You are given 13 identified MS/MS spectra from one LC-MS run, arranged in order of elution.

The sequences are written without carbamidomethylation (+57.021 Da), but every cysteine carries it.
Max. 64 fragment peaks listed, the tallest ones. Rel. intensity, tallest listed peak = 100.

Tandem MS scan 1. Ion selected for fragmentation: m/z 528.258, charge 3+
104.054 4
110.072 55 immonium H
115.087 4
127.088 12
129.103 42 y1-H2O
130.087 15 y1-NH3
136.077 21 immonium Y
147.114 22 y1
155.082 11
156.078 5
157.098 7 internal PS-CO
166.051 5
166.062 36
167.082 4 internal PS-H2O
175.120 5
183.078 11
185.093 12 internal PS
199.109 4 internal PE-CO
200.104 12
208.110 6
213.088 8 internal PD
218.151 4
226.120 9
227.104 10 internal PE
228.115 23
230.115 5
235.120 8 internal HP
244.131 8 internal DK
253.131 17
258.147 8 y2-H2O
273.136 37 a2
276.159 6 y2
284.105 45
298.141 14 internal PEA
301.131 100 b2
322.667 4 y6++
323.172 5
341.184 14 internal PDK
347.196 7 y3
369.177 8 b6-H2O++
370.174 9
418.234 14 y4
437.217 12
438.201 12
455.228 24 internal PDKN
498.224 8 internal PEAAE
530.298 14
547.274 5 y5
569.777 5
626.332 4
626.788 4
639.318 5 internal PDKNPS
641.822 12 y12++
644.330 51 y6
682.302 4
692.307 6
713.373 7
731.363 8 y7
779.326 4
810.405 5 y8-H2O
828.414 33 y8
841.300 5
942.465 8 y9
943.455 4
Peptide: YHPDKNPSPEAAEK
Est. probability: 99%
Other possibilities: none in contention
Calculated mass: 1581.7423 Da
Bonds covered: 10 of 13
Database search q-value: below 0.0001
Taxon: Candida albicans
Order not fixed by the main ion series: Y1-H2, P3-K5

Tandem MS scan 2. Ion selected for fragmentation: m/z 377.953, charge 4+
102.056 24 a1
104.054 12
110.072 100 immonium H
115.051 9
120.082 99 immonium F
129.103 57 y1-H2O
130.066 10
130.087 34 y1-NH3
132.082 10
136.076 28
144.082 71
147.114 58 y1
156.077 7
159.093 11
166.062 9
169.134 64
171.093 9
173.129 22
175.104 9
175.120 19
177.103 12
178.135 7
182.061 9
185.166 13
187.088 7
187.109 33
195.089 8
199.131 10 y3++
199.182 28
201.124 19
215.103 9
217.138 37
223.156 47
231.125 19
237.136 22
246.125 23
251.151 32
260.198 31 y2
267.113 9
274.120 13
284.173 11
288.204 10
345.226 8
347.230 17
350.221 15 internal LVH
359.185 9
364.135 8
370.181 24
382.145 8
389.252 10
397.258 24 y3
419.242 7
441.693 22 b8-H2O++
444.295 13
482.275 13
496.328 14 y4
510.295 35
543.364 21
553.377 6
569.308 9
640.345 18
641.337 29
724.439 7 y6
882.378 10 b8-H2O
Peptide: EKHEGGFDLVHIK
Est. probability: 90%
Other possibilities: none in contention
Calculated mass: 1507.7783 Da
Bonds covered: 5 of 12
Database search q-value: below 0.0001
Order not fixed by the main ion series: E1-F7, D8-L9

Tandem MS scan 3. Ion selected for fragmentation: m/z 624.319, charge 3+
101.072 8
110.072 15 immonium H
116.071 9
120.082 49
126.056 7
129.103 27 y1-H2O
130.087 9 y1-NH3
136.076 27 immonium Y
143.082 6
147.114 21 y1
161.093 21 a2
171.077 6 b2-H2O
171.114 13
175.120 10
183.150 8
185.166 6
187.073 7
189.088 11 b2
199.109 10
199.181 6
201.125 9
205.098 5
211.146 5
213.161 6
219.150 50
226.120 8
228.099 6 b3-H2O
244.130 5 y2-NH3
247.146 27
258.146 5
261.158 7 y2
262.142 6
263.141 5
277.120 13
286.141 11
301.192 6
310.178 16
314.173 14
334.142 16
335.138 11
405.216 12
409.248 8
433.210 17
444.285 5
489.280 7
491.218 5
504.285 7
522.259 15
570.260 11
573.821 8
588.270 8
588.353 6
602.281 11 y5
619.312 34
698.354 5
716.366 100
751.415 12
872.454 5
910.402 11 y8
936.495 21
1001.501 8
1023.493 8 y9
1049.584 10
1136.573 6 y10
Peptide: TSGNYVIIIGHNPDENK
Est. probability: 90%
Other possibilities: none in contention
Calculated mass: 1869.9221 Da
Bonds covered: 7 of 16
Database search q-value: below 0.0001
Taxon: Candida albicans
Order not fixed by the main ion series: T1-S2, G3-I7, G10-N12, P13-E15
Likely also present: VFEGVPPPYDK, 2+, precursor 624.32. Ions: b2 247.146, y2 262.142, b4 433.210, y4 522.259, y5 619.312, y6 716.366, y8 872.454, y9 1001.501

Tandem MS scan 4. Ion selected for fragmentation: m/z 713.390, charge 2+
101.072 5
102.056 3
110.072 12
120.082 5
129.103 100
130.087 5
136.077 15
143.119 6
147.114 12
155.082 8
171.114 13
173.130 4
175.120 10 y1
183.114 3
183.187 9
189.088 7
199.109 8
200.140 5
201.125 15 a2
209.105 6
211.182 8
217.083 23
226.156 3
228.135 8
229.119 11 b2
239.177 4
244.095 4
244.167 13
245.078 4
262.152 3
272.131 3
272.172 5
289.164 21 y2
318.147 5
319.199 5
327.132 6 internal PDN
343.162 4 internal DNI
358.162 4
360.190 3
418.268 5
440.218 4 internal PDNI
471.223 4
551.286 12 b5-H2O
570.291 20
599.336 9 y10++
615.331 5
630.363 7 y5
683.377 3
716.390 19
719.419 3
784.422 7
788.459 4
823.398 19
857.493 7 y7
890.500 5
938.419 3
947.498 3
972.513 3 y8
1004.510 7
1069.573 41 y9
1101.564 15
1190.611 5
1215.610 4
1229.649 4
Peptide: DIKPDNILIDNR
Est. probability: 99%
Other possibilities: none in contention
Calculated mass: 1424.7623 Da
Bonds covered: 7 of 11
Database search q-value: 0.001
Taxon: Candida albicans
Order not fixed by the main ion series: D1-I2, N6-I7, L8-D10

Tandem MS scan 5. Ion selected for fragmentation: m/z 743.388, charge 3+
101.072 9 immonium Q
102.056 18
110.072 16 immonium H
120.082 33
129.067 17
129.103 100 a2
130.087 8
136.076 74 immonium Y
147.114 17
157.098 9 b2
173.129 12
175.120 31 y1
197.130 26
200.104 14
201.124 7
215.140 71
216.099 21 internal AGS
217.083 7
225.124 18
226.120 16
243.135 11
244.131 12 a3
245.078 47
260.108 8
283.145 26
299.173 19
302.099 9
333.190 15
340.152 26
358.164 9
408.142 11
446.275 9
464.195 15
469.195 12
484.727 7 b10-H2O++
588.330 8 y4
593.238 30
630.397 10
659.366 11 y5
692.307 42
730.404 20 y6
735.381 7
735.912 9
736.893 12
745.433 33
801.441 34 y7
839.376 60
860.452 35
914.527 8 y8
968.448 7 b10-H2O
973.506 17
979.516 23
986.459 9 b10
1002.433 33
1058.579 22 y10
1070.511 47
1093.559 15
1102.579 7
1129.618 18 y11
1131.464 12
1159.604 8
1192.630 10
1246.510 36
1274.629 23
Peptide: GVDNKDQAASIAGSIAAAHYIR
Est. probability: 90%
Other possibilities: none in contention
Calculated mass: 2227.1345 Da
Bonds covered: 10 of 21
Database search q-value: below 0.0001
Taxon: Candida albicans
Order not fixed by the main ion series: G1-V2, D3-S10, G13-S14, H19-I21

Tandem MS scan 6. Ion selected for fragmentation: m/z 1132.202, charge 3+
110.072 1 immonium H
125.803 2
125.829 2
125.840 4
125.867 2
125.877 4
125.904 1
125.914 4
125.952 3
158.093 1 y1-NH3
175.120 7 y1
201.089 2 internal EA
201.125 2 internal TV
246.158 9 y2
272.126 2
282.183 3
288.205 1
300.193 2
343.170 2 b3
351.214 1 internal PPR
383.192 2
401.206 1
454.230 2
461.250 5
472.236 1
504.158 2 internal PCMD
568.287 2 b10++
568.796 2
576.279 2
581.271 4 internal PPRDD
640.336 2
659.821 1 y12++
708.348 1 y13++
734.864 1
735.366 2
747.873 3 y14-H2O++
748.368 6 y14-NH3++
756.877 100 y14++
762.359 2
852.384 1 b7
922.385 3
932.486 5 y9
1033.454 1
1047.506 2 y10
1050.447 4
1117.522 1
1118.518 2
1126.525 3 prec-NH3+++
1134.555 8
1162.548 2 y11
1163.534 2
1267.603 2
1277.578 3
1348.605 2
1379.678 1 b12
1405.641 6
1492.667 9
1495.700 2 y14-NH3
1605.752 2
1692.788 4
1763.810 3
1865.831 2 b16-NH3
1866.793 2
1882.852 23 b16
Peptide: RGEGHWEILGIMPCMDPPRDDTAATVNEAR
Est. probability: 90%
Other possibilities: none in contention
Calculated mass: 3393.5653 Da
Bonds covered: 12 of 29
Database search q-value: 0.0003
Taxon: Candida albicans
Order not fixed by the main ion series: R1-E3, G4-E7, I8-G10, I11-M12, P13-D16, T22-E28
Likely also present: VSIAEASLSGANIQCWDNATR, 2+, precursor 1132.04. Ions: b3 300.193, y4 461.250, y5 576.279, y6 762.359, y7 922.385, y8 1050.447, y9 1163.534, y10 1277.578, y11 1348.605, y12 1405.641, y13 1492.667, y14 1605.752, y15 1692.788, y16 1763.810

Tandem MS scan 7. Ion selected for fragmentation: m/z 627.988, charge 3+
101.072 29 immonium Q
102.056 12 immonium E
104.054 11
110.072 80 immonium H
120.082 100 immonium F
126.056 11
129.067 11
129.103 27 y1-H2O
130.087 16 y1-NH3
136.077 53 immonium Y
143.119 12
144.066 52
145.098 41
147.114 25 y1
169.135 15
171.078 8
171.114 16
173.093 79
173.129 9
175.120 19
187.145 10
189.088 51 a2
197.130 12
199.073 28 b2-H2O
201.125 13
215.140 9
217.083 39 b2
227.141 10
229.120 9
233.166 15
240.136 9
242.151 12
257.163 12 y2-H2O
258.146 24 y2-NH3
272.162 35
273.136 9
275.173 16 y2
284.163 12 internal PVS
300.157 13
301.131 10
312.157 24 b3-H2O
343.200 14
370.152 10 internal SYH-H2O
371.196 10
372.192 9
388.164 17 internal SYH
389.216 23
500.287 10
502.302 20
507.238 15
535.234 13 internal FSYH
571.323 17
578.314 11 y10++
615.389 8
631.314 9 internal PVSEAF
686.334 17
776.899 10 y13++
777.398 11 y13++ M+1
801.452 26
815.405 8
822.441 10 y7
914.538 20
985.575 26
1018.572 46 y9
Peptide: DTLFSYHPVSEAFLQK
Est. probability: 90%
Other possibilities: none in contention
Calculated mass: 1880.9309 Da
Bonds covered: 7 of 15
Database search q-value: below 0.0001
Taxon: Candida albicans
Order not fixed by the main ion series: D1-T2, F4-Y6, P8-V9, S10-L14
Likely also present: TAVALDAILNQK, 2+, precursor 628.87. Ions: b2 173.093, b3 272.162, b4 343.200, y3 389.216, y4 502.302, y5 615.389, y7 801.452, y8 914.538, y9 985.575

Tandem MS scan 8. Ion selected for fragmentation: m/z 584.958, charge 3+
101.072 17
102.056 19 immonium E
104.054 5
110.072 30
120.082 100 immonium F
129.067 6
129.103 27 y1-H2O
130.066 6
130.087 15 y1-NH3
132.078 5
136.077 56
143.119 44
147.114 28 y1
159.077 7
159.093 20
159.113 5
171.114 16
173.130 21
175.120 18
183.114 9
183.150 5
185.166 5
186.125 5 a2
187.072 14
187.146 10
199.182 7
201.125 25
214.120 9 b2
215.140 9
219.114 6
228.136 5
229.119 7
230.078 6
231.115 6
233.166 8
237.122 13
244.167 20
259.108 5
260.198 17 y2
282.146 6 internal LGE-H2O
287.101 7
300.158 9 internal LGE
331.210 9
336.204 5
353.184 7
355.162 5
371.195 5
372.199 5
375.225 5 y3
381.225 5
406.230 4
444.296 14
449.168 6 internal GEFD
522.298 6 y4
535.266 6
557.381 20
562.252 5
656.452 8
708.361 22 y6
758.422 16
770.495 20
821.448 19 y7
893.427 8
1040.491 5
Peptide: VNCTENTLLGEFDLK
Est. probability: 99%
Other possibilities: none in contention
Calculated mass: 1751.8400 Da
Bonds covered: 7 of 14
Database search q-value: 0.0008
Taxon: Candida albicans
Order not fixed by the main ion series: V1-N2, C3-L8, G10-E11

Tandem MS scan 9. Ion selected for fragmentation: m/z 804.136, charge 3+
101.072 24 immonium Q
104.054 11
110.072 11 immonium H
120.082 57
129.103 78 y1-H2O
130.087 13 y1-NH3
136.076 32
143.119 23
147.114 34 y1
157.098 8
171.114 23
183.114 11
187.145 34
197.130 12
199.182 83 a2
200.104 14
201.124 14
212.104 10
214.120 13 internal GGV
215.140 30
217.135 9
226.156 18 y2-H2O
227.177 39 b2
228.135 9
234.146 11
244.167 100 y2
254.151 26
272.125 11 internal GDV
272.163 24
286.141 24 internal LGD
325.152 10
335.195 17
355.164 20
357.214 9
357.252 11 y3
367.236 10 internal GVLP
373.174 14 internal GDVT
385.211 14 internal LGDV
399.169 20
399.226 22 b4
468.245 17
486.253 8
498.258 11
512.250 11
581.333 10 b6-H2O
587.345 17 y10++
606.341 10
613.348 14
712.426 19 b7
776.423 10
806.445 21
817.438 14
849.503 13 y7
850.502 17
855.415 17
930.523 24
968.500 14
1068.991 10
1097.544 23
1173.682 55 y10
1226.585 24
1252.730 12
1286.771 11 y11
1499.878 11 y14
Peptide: LLGDVTIAQGGVLPNIHQNLLPK
Est. probability: 90%
Other possibilities: none in contention
Calculated mass: 2409.3744 Da
Bonds covered: 10 of 22
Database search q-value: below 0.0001
Taxon: Candida albicans
Order not fixed by the main ion series: G3-D4, V5-I7, A8-Q9, G10-V12, P14-I16, H17-L20

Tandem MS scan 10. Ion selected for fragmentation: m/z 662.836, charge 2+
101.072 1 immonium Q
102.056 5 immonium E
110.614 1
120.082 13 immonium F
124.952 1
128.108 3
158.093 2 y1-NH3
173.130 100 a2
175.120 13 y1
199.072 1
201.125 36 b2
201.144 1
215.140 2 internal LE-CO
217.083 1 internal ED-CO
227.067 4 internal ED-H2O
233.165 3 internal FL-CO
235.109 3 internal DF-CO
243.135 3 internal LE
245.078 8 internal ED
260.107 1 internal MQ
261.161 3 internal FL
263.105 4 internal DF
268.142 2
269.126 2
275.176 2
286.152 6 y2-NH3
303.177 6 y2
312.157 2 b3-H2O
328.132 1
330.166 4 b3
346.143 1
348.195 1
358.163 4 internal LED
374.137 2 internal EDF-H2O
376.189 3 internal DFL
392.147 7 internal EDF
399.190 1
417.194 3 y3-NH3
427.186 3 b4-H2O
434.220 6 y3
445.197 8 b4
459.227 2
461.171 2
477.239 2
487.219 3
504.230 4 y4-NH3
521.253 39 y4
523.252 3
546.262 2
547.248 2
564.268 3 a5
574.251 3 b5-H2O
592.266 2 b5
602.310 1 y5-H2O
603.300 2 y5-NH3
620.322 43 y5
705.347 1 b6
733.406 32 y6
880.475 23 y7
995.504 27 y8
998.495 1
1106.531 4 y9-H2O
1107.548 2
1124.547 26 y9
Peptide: SLEDFLVSMQR
Est. probability: 99%
Other possibilities: none in contention
Calculated mass: 1323.6493 Da
Bonds covered: 9 of 10
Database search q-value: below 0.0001
Order not fixed by the main ion series: S1-L2

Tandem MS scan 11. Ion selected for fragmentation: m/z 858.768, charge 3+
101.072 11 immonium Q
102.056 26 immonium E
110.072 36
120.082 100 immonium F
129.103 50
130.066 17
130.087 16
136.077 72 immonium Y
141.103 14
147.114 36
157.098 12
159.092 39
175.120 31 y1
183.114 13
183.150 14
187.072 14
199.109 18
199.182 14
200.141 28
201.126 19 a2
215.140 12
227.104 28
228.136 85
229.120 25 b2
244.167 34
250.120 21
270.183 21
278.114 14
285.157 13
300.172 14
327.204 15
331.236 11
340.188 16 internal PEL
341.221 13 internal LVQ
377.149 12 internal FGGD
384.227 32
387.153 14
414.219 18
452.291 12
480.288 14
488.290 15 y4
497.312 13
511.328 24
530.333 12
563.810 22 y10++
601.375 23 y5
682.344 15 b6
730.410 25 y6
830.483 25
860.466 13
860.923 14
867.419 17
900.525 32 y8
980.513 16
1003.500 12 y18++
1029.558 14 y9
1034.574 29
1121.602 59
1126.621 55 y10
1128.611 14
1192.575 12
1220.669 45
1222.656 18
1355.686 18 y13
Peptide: VENPELVQYFGGDPEGLELALER
Est. probability: 99%
Other possibilities: none in contention
Calculated mass: 2573.2649 Da
Bonds covered: 11 of 22
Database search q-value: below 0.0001
Taxon: Candida albicans
Order not fixed by the main ion series: V1-E2, N3-E5, V7-F10, G11-D13, G16-L17, A20-E22
Likely also present: GVINIVSGFGATAGAAIAK, 2+, precursor 858.99. Ions: y1 147.114, b2 157.098, b3 270.183, y3 331.236, b4 384.227, b5 497.312, y6 530.333, y12 1034.574, y13 1121.602, y14 1220.669

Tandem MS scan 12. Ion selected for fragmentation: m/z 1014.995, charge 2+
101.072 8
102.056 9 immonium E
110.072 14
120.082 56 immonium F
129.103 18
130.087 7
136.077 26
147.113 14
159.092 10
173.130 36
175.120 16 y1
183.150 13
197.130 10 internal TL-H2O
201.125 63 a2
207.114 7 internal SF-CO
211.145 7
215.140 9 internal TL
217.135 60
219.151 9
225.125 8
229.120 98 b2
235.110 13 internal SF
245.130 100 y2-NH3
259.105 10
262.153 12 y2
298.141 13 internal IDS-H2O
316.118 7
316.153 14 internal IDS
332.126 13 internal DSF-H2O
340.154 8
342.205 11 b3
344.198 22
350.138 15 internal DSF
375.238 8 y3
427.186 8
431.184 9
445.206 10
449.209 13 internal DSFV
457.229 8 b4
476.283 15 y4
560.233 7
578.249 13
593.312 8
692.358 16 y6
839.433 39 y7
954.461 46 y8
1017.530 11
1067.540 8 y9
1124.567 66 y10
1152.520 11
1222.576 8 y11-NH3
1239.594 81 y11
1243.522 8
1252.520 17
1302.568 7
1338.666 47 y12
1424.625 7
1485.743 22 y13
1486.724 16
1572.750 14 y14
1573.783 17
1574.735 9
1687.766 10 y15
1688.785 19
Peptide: VEIDSFVDGIDFSETLSR
Est. probability: 99%
Other possibilities: none in contention
Calculated mass: 2027.9688 Da
Bonds covered: 15 of 17
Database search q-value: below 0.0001
Taxon: Candida albicans
Order not fixed by the main ion series: V1-E2, S13-E14

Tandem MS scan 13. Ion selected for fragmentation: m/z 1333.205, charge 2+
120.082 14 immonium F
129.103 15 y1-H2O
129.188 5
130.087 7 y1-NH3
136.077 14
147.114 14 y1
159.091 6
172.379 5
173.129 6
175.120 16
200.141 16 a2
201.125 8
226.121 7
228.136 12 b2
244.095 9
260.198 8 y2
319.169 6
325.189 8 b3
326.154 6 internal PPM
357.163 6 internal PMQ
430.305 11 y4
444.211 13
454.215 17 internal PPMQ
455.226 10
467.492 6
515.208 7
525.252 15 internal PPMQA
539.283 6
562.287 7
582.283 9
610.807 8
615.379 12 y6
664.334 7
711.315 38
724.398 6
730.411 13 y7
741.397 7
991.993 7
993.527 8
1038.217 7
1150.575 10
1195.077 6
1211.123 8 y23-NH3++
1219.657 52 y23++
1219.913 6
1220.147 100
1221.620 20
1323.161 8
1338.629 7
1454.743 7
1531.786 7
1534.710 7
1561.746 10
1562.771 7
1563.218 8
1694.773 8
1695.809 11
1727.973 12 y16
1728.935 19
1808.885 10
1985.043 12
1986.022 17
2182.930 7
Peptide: NIPPMQAGEPVLEAIFEVDANGILK
Est. probability: 90%
Other possibilities: none in contention
Calculated mass: 2664.3833 Da
Bonds covered: 8 of 24
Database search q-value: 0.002
Taxon: Candida albicans
Order not fixed by the main ion series: N1-I2, P4-E9, P10-V18, A20-N21, G22-I23

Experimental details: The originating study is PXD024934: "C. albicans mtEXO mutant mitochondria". Material from Candida albicans was analysed. Experimental condition: material: isolated mitochondria; extract: FASP trypsin digest. Protein cleavage by trypsin. Instrument used: LTQ Orbitrap Elite. Fragmentation used: HCD.